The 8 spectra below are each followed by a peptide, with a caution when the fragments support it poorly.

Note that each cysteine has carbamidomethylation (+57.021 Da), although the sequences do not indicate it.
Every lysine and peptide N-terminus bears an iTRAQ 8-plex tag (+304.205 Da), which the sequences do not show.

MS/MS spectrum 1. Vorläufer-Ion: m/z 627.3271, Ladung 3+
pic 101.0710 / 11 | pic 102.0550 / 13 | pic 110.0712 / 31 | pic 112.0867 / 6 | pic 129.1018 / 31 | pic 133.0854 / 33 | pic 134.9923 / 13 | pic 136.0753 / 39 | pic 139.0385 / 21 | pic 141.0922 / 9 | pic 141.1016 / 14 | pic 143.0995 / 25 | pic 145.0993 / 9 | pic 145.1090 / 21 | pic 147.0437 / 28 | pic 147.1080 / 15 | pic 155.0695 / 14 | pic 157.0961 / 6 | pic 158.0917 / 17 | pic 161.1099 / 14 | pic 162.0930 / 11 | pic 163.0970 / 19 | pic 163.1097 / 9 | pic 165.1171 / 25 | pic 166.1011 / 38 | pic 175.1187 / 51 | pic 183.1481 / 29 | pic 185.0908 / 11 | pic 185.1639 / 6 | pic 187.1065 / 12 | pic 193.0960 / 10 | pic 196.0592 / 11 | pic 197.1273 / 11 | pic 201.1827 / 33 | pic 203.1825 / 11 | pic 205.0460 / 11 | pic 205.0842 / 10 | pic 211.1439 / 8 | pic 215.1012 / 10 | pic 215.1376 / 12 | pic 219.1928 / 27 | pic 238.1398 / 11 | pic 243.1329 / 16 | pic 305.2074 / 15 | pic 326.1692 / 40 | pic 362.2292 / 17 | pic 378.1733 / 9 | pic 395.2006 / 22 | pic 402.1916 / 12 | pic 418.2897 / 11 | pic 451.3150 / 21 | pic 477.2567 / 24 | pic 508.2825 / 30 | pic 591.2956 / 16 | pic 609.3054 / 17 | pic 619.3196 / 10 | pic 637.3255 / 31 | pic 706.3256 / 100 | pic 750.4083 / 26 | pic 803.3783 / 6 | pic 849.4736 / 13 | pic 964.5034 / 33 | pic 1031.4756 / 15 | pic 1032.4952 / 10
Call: GDNDPIDVIEIGYR
Conf.: 0.99
Other possibilities: -
Elemental formula: C75[13C]7H130N21[15N]O28
Theoretical neutral mass: 1878.9630 Da
Order taken from the database: G12-Y13
Peak identities:
pic 101.0710 / 11 n/a | pic 102.0550 / 13 Imm-E | pic 110.0712 / 31 n/a | pic 112.0867 / 6 Imm-R-NH3 | pic 129.1018 / 31 n/a | pic 133.0854 / 33 n/a | pic 134.9923 / 13 n/a | pic 136.0753 / 39 Imm-Y | pic 139.0385 / 21 n/a | pic 141.0922 / 9 n/a | pic 141.1016 / 14 n/a | pic 143.0995 / 25 n/a | pic 145.0993 / 9 n/a | pic 145.1090 / 21 n/a | pic 147.0437 / 28 n/a | pic 147.1080 / 15 n/a | pic 155.0695 / 14 n/a | pic 157.0961 / 6 n/a | pic 158.0917 / 17 y1-NH3 | pic 161.1099 / 14 n/a | pic 162.0930 / 11 n/a | pic 163.0970 / 19 n/a | pic 163.1097 / 9 n/a | pic 165.1171 / 25 n/a | pic 166.1011 / 38 n/a | pic 175.1187 / 51 y1 | pic 183.1481 / 29 n/a | pic 185.0908 / 11 n/a | pic 185.1639 / 6 n/a | pic 187.1065 / 12 n/a | pic 193.0960 / 10 n/a | pic 196.0592 / 11 n/a | pic 197.1273 / 11 n/a | pic 201.1827 / 33 n/a | pic 203.1825 / 11 n/a | pic 205.0460 / 11 n/a | pic 205.0842 / 10 n/a | pic 211.1439 / 8 n/a | pic 215.1012 / 10 n/a | pic 215.1376 / 12 n/a | pic 219.1928 / 27 n/a | pic 238.1398 / 11 n/a | pic 243.1329 / 16 n/a | pic 305.2074 / 15 intact tag | pic 326.1692 / 40 DPI internal | pic 362.2292 / 17 b1 | pic 378.1733 / 9 y3-NH3 | pic 395.2006 / 22 y3 | pic 402.1916 / 12 n/a | pic 418.2897 / 11 n/a | pic 451.3150 / 21 n/a | pic 477.2567 / 24 b2 | pic 508.2825 / 30 y4 | pic 591.2956 / 16 b3 | pic 609.3054 / 17 n/a | pic 619.3196 / 10 y5-H2O | pic 637.3255 / 31 y5 | pic 706.3256 / 100 b4 | pic 750.4083 / 26 y6 | pic 803.3783 / 6 b5 | pic 849.4736 / 13 y7 | pic 964.5034 / 33 y8 | pic 1031.4756 / 15 b7 | pic 1032.4952 / 10 n/a

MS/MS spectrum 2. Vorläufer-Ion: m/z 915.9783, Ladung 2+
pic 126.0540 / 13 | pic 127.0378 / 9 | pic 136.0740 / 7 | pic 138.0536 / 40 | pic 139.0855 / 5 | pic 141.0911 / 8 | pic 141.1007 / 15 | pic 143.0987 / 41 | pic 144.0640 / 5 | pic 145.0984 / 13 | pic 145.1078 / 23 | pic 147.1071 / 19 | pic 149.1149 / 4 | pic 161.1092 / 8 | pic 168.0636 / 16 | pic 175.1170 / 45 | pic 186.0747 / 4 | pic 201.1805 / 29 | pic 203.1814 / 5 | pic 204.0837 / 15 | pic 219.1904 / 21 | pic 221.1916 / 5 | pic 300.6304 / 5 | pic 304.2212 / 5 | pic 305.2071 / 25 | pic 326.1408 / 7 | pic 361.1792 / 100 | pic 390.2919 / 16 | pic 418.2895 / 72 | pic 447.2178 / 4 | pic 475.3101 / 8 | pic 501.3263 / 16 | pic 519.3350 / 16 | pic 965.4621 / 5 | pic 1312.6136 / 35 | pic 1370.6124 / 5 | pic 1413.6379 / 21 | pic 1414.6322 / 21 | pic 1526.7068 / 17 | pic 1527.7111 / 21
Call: ITPSYVAFTADGER
Conf.: 0.90
Other possibilities: -
Elemental formula: C75[13C]7H127N20[15N]O26
Theoretical neutral mass: 1829.9466 Da
Organism: Drosophila melanogaster
Order taken from the database: P3-Y5, V6-D11, G12-E13
Peak identities:
pic 126.0540 / 13 n/a | pic 127.0378 / 9 n/a | pic 136.0740 / 7 Imm-Y | pic 138.0536 / 40 n/a | pic 139.0855 / 5 n/a | pic 141.0911 / 8 n/a | pic 141.1007 / 15 n/a | pic 143.0987 / 41 n/a | pic 144.0640 / 5 n/a | pic 145.0984 / 13 n/a | pic 145.1078 / 23 n/a | pic 147.1071 / 19 n/a | pic 149.1149 / 4 n/a | pic 161.1092 / 8 n/a | pic 168.0636 / 16 n/a | pic 175.1170 / 45 y1 | pic 186.0747 / 4 n/a | pic 201.1805 / 29 n/a | pic 203.1814 / 5 n/a | pic 204.0837 / 15 n/a | pic 219.1904 / 21 n/a | pic 221.1916 / 5 n/a | pic 300.6304 / 5 n/a | pic 304.2212 / 5 n/a | pic 305.2071 / 25 intact tag | pic 326.1408 / 7 n/a | pic 361.1792 / 100 y3 | pic 390.2919 / 16 a1 | pic 418.2895 / 72 b1 | pic 447.2178 / 4 PSYV internal | pic 475.3101 / 8 n/a | pic 501.3263 / 16 b2-H2O | pic 519.3350 / 16 b2 | pic 965.4621 / 5 y9 | pic 1312.6136 / 35 y12 | pic 1370.6124 / 5 n/a | pic 1413.6379 / 21 y13 | pic 1414.6322 / 21 y13 13C | pic 1526.7068 / 17 n/a | pic 1527.7111 / 21 n/a

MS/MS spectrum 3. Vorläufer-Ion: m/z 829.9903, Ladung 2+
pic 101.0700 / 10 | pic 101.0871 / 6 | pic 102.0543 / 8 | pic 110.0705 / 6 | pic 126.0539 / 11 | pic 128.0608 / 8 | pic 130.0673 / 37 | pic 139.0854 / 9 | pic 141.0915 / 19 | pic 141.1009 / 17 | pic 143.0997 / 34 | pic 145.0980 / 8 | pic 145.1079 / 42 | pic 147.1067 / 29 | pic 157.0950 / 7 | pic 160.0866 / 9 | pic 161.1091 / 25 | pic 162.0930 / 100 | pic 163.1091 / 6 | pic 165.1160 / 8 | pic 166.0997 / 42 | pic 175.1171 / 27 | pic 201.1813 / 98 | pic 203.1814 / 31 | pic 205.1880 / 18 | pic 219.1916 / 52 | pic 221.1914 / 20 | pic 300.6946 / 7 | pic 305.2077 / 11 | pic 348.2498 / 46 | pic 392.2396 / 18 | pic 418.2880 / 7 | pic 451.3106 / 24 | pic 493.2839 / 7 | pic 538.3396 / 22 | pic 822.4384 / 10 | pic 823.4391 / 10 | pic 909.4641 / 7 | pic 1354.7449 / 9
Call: STLTDSLVSK
Conf.: 0.90
Other possibilities: -
Elemental formula: C58[13C]14H127N17[15N]2O24
Theoretical neutral mass: 1657.9712 Da
Organism: Drosophila melanogaster
Order taken from the database: L3-D5, L7-V8
Peak identities:
pic 101.0700 / 10 n/a | pic 101.0871 / 6 n/a | pic 102.0543 / 8 n/a | pic 110.0705 / 6 n/a | pic 126.0539 / 11 n/a | pic 128.0608 / 8 n/a | pic 130.0673 / 37 n/a | pic 139.0854 / 9 n/a | pic 141.0915 / 19 n/a | pic 141.1009 / 17 n/a | pic 143.0997 / 34 n/a | pic 145.0980 / 8 n/a | pic 145.1079 / 42 n/a | pic 147.1067 / 29 n/a | pic 157.0950 / 7 n/a | pic 160.0866 / 9 n/a | pic 161.1091 / 25 n/a | pic 162.0930 / 100 n/a | pic 163.1091 / 6 n/a | pic 165.1160 / 8 n/a | pic 166.0997 / 42 n/a | pic 175.1171 / 27 n/a | pic 201.1813 / 98 n/a | pic 203.1814 / 31 n/a | pic 205.1880 / 18 n/a | pic 219.1916 / 52 n/a | pic 221.1914 / 20 n/a | pic 300.6946 / 7 n/a | pic 305.2077 / 11 intact tag | pic 348.2498 / 46 n/a | pic 392.2396 / 18 b1 | pic 418.2880 / 7 n/a | pic 451.3106 / 24 y1 | pic 493.2839 / 7 b2 | pic 538.3396 / 22 y2 | pic 822.4384 / 10 b5 | pic 823.4391 / 10 b5 13C | pic 909.4641 / 7 b6 | pic 1354.7449 / 9 n/a

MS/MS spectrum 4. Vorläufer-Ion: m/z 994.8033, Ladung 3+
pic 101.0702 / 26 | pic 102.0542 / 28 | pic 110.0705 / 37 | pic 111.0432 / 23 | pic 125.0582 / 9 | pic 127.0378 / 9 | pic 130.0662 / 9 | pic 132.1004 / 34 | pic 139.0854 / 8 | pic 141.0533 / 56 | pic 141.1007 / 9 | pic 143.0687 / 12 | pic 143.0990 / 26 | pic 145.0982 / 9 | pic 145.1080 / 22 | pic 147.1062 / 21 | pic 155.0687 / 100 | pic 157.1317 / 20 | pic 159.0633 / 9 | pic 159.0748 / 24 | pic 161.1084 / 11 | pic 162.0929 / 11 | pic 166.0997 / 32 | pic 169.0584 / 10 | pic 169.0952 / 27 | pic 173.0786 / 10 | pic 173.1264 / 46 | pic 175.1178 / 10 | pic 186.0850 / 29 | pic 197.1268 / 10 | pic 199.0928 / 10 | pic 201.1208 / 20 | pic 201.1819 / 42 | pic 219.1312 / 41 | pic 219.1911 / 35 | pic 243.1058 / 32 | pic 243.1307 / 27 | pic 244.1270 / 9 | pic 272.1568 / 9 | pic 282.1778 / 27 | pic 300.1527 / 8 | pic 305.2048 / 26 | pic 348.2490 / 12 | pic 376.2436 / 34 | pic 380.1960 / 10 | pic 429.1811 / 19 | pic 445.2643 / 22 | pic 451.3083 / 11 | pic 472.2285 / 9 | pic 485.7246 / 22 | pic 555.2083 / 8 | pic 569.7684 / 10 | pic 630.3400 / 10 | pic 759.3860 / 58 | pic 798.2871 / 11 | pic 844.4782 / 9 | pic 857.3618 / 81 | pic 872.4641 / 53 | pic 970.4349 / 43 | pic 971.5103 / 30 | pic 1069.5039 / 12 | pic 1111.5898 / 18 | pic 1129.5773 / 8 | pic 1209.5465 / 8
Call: AS(+79.97)GQEIVSALEGGQLSTNDHENAASI
Conf.: 0.90
Other possibilities: -
Elemental formula: C113[13C]7H197N35[15N]O50P
Theoretical neutral mass: 2981.3922 Da
Organism: Drosophila melanogaster
Order taken from the database: S2-E5, S8-A24
Peak identities:
pic 101.0702 / 26 Imm-Q | pic 102.0542 / 28 Imm-E | pic 110.0705 / 37 Imm-H | pic 111.0432 / 23 n/a | pic 125.0582 / 9 n/a | pic 127.0378 / 9 n/a | pic 130.0662 / 9 n/a | pic 132.1004 / 34 y1 | pic 139.0854 / 8 n/a | pic 141.0533 / 56 n/a | pic 141.1007 / 9 n/a | pic 143.0687 / 12 n/a | pic 143.0990 / 26 n/a | pic 145.0982 / 9 n/a | pic 145.1080 / 22 n/a | pic 147.1062 / 21 n/a | pic 155.0687 / 100 n/a | pic 157.1317 / 20 n/a | pic 159.0633 / 9 n/a | pic 159.0748 / 24 n/a | pic 161.1084 / 11 n/a | pic 162.0929 / 11 n/a | pic 166.0997 / 32 n/a | pic 169.0584 / 10 n/a | pic 169.0952 / 27 n/a | pic 173.0786 / 10 n/a | pic 173.1264 / 46 n/a | pic 175.1178 / 10 n/a | pic 186.0850 / 29 n/a | pic 197.1268 / 10 n/a | pic 199.0928 / 10 n/a | pic 201.1208 / 20 y2-H2O | pic 201.1819 / 42 n/a | pic 219.1312 / 41 y2 | pic 219.1911 / 35 n/a | pic 243.1058 / 32 GGQ internal | pic 243.1307 / 27 n/a | pic 244.1270 / 9 n/a | pic 272.1568 / 9 y3-H2O | pic 282.1778 / 27 n/a | pic 300.1527 / 8 LEG internal | pic 305.2048 / 26 n/a | pic 348.2490 / 12 a1 | pic 376.2436 / 34 b1 | pic 380.1960 / 10 n/a | pic 429.1811 / 19 n/a | pic 445.2643 / 22 b2-H3PO4 | pic 451.3083 / 11 n/a | pic 472.2285 / 9 n/a | pic 485.7246 / 22 n/a | pic 555.2083 / 8 n/a | pic 569.7684 / 10 n/a | pic 630.3400 / 10 b4-H3PO4 | pic 759.3860 / 58 b5-H3PO4 | pic 798.2871 / 11 n/a | pic 844.4782 / 9 n/a | pic 857.3618 / 81 b5 | pic 872.4641 / 53 b6-H3PO4 | pic 970.4349 / 43 b6 | pic 971.5103 / 30 n/a | pic 1069.5039 / 12 b7 | pic 1111.5898 / 18 n/a | pic 1129.5773 / 8 n/a | pic 1209.5465 / 8 b9-H2O

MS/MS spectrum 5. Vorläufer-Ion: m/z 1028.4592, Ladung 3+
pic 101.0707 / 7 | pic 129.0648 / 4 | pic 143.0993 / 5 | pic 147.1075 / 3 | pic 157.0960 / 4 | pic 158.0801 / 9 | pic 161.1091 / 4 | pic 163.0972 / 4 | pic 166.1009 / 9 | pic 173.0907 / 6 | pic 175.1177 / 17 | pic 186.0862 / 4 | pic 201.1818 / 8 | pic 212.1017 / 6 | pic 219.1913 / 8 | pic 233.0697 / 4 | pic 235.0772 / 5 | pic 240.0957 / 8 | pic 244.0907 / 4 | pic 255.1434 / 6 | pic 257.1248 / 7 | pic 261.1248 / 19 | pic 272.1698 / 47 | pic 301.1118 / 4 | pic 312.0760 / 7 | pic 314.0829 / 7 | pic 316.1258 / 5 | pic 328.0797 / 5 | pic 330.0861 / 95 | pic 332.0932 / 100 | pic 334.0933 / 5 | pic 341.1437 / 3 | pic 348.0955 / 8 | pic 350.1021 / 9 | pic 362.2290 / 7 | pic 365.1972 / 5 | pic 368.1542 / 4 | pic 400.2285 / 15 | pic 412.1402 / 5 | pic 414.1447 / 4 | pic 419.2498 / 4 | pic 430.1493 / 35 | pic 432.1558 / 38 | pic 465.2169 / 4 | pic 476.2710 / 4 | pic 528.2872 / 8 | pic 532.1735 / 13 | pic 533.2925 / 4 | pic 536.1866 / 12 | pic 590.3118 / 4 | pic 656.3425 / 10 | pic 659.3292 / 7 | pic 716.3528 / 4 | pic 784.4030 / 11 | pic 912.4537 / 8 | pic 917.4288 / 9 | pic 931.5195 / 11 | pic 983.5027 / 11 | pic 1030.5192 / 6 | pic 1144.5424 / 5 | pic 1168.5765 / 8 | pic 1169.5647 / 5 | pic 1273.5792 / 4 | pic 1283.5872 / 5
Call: GGGGGS(+79.97)GSNLNEQTAEDGQAQQQQQPR
Conf.: 0.55
Other possibilities: GGGGGSGS(+79.97)NLNEQTAEDGQAQQQQQPR - 0.45
Peak identities for the first candidate:
pic 101.0707 / 7 Imm-Q | pic 129.0648 / 4 n/a | pic 143.0993 / 5 n/a | pic 147.1075 / 3 n/a | pic 157.0960 / 4 n/a | pic 158.0801 / 9 n/a | pic 161.1091 / 4 n/a | pic 163.0972 / 4 n/a | pic 166.1009 / 9 n/a | pic 173.0907 / 6 n/a | pic 175.1177 / 17 y1 | pic 186.0862 / 4 n/a | pic 201.1818 / 8 n/a | pic 212.1017 / 6 n/a | pic 219.1913 / 8 n/a | pic 233.0697 / 4 n/a | pic 235.0772 / 5 n/a | pic 240.0957 / 8 n/a | pic 244.0907 / 4 n/a | pic 255.1434 / 6 y2-NH3 | pic 257.1248 / 7 GQA internal | pic 261.1248 / 19 n/a | pic 272.1698 / 47 y2 | pic 301.1118 / 4 DGQ internal | pic 312.0760 / 7 n/a | pic 314.0829 / 7 n/a | pic 316.1258 / 5 n/a | pic 328.0797 / 5 n/a | pic 330.0861 / 95 n/a | pic 332.0932 / 100 n/a | pic 334.0933 / 5 n/a | pic 341.1437 / 3 n/a | pic 348.0955 / 8 n/a | pic 350.1021 / 9 n/a | pic 362.2290 / 7 b1 | pic 365.1972 / 5 n/a | pic 368.1542 / 4 n/a | pic 400.2285 / 15 y3 | pic 412.1402 / 5 n/a | pic 414.1447 / 4 n/a | pic 419.2498 / 4 b2 | pic 430.1493 / 35 n/a | pic 432.1558 / 38 n/a | pic 465.2169 / 4 n/a | pic 476.2710 / 4 b3 | pic 528.2872 / 8 y4 | pic 532.1735 / 13 n/a | pic 533.2925 / 4 b4 | pic 536.1866 / 12 n/a | pic 590.3118 / 4 b5 | pic 656.3425 / 10 y5 | pic 659.3292 / 7 b6-H3PO4 | pic 716.3528 / 4 b7-H3PO4 | pic 784.4030 / 11 y6 | pic 912.4537 / 8 y7 | pic 917.4288 / 9 b9-H3PO4 | pic 931.5195 / 11 n/a | pic 983.5027 / 11 y8 | pic 1030.5192 / 6 b10-H3PO4 | pic 1144.5424 / 5 b11-H3PO4 | pic 1168.5765 / 8 y10 | pic 1169.5647 / 5 n/a | pic 1273.5792 / 4 b12-H3PO4 | pic 1283.5872 / 5 y11

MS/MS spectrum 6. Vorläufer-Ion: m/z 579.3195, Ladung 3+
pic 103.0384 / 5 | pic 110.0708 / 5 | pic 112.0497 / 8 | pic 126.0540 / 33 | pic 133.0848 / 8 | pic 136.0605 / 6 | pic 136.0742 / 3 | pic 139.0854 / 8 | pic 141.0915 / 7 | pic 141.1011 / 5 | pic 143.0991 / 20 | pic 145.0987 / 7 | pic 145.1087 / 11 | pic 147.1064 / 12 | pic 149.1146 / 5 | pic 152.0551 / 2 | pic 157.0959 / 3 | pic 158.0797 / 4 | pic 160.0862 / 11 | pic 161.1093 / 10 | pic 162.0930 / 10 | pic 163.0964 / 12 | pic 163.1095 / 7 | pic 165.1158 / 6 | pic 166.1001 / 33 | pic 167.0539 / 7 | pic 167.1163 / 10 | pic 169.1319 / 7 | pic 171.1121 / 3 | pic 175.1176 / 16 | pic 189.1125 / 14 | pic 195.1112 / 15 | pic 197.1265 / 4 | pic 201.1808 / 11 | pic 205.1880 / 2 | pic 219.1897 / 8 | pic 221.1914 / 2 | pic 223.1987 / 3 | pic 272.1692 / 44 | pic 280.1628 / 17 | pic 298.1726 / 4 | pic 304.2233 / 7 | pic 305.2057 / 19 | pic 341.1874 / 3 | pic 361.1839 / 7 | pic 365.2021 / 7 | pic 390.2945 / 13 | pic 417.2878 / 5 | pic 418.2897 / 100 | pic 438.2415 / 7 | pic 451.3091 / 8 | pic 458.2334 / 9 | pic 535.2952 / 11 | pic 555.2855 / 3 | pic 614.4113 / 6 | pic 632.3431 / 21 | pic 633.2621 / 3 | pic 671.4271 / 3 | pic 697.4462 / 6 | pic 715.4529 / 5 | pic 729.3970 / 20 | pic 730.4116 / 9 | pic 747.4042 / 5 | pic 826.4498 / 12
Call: IPVTPPPPPPS(+79.97)PR
Conf.: 0.99
Other possibilities: -
Elemental formula: C71[13C]7H127N19[15N]O22P
Theoretical neutral mass: 1734.9377 Da
Order taken from the database: P2-V3, P9-S11
Peak identities:
pic 103.0384 / 5 n/a | pic 110.0708 / 5 n/a | pic 112.0497 / 8 n/a | pic 126.0540 / 33 n/a | pic 133.0848 / 8 n/a | pic 136.0605 / 6 n/a | pic 136.0742 / 3 n/a | pic 139.0854 / 8 n/a | pic 141.0915 / 7 n/a | pic 141.1011 / 5 n/a | pic 143.0991 / 20 n/a | pic 145.0987 / 7 n/a | pic 145.1087 / 11 n/a | pic 147.1064 / 12 n/a | pic 149.1146 / 5 n/a | pic 152.0551 / 2 n/a | pic 157.0959 / 3 n/a | pic 158.0797 / 4 n/a | pic 160.0862 / 11 n/a | pic 161.1093 / 10 n/a | pic 162.0930 / 10 n/a | pic 163.0964 / 12 n/a | pic 163.1095 / 7 n/a | pic 165.1158 / 6 n/a | pic 166.1001 / 33 n/a | pic 167.0539 / 7 n/a | pic 167.1163 / 10 n/a | pic 169.1319 / 7 n/a | pic 171.1121 / 3 n/a | pic 175.1176 / 16 y1 | pic 189.1125 / 14 n/a | pic 195.1112 / 15 n/a | pic 197.1265 / 4 n/a | pic 201.1808 / 11 n/a | pic 205.1880 / 2 n/a | pic 219.1897 / 8 n/a | pic 221.1914 / 2 n/a | pic 223.1987 / 3 n/a | pic 272.1692 / 44 y2 | pic 280.1628 / 17 PVT-H2O internal | pic 298.1726 / 4 PVT internal | pic 304.2233 / 7 n/a | pic 305.2057 / 19 n/a | pic 341.1874 / 3 y3-H3PO4 | pic 361.1839 / 7 n/a | pic 365.2021 / 7 y7-H3PO4^2 | pic 390.2945 / 13 a1 | pic 417.2878 / 5 n/a | pic 418.2897 / 100 b1 | pic 438.2415 / 7 y4-H3PO4 | pic 451.3091 / 8 n/a | pic 458.2334 / 9 n/a | pic 535.2952 / 11 y5-H3PO4 | pic 555.2855 / 3 n/a | pic 614.4113 / 6 b3 | pic 632.3431 / 21 y6-H3PO4 | pic 633.2621 / 3 y5 | pic 671.4271 / 3 n/a | pic 697.4462 / 6 b4-H2O | pic 715.4529 / 5 b4 | pic 729.3970 / 20 y7-H3PO4 | pic 730.4116 / 9 n/a | pic 747.4042 / 5 n/a | pic 826.4498 / 12 y8-H3PO4

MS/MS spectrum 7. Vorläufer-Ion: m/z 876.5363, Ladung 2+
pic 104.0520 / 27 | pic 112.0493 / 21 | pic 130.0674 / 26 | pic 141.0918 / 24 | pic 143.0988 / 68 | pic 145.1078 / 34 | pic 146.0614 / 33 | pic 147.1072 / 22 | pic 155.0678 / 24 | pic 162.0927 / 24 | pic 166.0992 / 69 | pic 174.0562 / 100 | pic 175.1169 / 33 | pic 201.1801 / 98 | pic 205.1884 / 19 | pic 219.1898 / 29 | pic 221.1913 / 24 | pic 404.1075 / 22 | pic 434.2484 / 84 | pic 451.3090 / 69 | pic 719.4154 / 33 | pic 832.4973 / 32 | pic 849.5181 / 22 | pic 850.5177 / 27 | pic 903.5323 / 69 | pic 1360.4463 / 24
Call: EITALAPSTIK
Conf.: 0.90
Other possibilities: -
Elemental formula: C65[13C]14H138N18[15N]2O23
Theoretical neutral mass: 1751.0654 Da
Order taken from the database: I2-A4, P7-I10
Peak identities:
pic 104.0520 / 27 n/a | pic 112.0493 / 21 n/a | pic 130.0674 / 26 n/a | pic 141.0918 / 24 n/a | pic 143.0988 / 68 n/a | pic 145.1078 / 34 n/a | pic 146.0614 / 33 n/a | pic 147.1072 / 22 n/a | pic 155.0678 / 24 n/a | pic 162.0927 / 24 n/a | pic 166.0992 / 69 n/a | pic 174.0562 / 100 n/a | pic 175.1169 / 33 n/a | pic 201.1801 / 98 n/a | pic 205.1884 / 19 n/a | pic 219.1898 / 29 n/a | pic 221.1913 / 24 n/a | pic 404.1075 / 22 n/a | pic 434.2484 / 84 b1 | pic 451.3090 / 69 y1 | pic 719.4154 / 33 b4 | pic 832.4973 / 32 b5 | pic 849.5181 / 22 y5 | pic 850.5177 / 27 n/a | pic 903.5323 / 69 b6 | pic 1360.4463 / 24 n/a

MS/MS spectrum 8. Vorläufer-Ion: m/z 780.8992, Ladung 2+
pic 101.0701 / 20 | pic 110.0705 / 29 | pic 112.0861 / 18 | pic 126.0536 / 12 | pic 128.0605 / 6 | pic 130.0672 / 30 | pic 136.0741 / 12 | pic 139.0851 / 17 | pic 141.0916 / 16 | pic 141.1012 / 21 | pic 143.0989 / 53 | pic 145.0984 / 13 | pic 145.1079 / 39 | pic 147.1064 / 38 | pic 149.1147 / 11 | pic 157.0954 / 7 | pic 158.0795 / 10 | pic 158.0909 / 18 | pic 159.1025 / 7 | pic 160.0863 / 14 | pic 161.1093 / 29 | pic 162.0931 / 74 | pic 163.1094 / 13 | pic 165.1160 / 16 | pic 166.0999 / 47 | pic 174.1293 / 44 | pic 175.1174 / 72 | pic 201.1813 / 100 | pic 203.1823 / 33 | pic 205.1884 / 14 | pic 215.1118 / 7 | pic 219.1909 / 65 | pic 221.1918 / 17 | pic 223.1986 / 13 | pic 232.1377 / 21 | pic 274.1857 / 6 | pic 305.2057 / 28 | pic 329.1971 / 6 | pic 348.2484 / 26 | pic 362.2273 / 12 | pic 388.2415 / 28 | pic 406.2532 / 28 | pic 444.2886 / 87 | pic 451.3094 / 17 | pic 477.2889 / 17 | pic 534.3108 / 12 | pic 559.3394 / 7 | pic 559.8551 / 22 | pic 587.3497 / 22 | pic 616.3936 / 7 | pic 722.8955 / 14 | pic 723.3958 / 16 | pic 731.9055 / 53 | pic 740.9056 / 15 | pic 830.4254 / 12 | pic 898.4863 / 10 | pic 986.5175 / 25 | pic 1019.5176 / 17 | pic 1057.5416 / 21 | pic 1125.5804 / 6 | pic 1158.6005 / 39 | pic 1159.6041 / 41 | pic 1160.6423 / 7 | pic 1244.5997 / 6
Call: TAGVS(+79.97)TTDLVGR
Conf.: 0.75
Other possibilities: TAGVST(+79.97)TDLVGR - 0.15; TAGVSTT(+79.97)DLVGR - 0.10
Organism: Drosophila melanogaster
Peak identities for the first candidate:
pic 101.0701 / 20 n/a | pic 110.0705 / 29 n/a | pic 112.0861 / 18 Imm-R-NH3 | pic 126.0536 / 12 n/a | pic 128.0605 / 6 n/a | pic 130.0672 / 30 n/a | pic 136.0741 / 12 n/a | pic 139.0851 / 17 n/a | pic 141.0916 / 16 n/a | pic 141.1012 / 21 n/a | pic 143.0989 / 53 n/a | pic 145.0984 / 13 n/a | pic 145.1079 / 39 n/a | pic 147.1064 / 38 n/a | pic 149.1147 / 11 n/a | pic 157.0954 / 7 n/a | pic 158.0795 / 10 n/a | pic 158.0909 / 18 y1-NH3 | pic 159.1025 / 7 n/a | pic 160.0863 / 14 n/a | pic 161.1093 / 29 n/a | pic 162.0931 / 74 n/a | pic 163.1094 / 13 n/a | pic 165.1160 / 16 n/a | pic 166.0999 / 47 n/a | pic 174.1293 / 44 n/a | pic 175.1174 / 72 y1 | pic 201.1813 / 100 n/a | pic 203.1823 / 33 n/a | pic 205.1884 / 14 n/a | pic 215.1118 / 7 y2-NH3 | pic 219.1909 / 65 n/a | pic 221.1918 / 17 n/a | pic 223.1986 / 13 n/a | pic 232.1377 / 21 y2 | pic 274.1857 / 6 n/a | pic 305.2057 / 28 intact tag | pic 329.1971 / 6 n/a | pic 348.2484 / 26 n/a | pic 362.2273 / 12 n/a | pic 388.2415 / 28 n/a | pic 406.2532 / 28 b1 | pic 444.2886 / 87 y4 | pic 451.3094 / 17 n/a | pic 477.2889 / 17 b2 | pic 534.3108 / 12 b3 | pic 559.3394 / 7 n/a | pic 559.8551 / 22 n/a | pic 587.3497 / 22 n/a | pic 616.3936 / 7 n/a | pic 722.8955 / 14 n/a | pic 723.3958 / 16 n/a | pic 731.9055 / 53 parent-H3PO4^2 | pic 740.9056 / 15 n/a | pic 830.4254 / 12 y8-H3PO4 | pic 898.4863 / 10 n/a | pic 986.5175 / 25 y10-H3PO4 | pic 1019.5176 / 17 b8-H3PO4 | pic 1057.5416 / 21 y11-H3PO4 | pic 1125.5804 / 6 n/a | pic 1158.6005 / 39 n/a | pic 1159.6041 / 41 n/a | pic 1160.6423 / 7 n/a | pic 1244.5997 / 6 n/a

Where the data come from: Sample origin: Drosophila melanogaster. The study asks how Wolbachia (wMel) infection changes the phosphoproteome of the male reproductive system of Drosophila melanogaster, in relation to spermatogenesis. Male reproductive systems from Wolbachia-infected flies and uninfected (Wolbachia-free) flies were compared in three biological replicates each using iTRAQ labelling and phosphopeptide enrichment. Conditions of this sample: material: male reproductive system (testis, accessory gland, ejaculatory duct, ejaculatory bulb); extract: TiO2 phosphopeptide enrichment; mixed conditions: Wolbachia wMel-infected and uninfected males, 3 replicates each. The digesting enzyme was trypsin. The peptide ions were fragmented by HCD; the mass spectrometer was Q Exactive HF.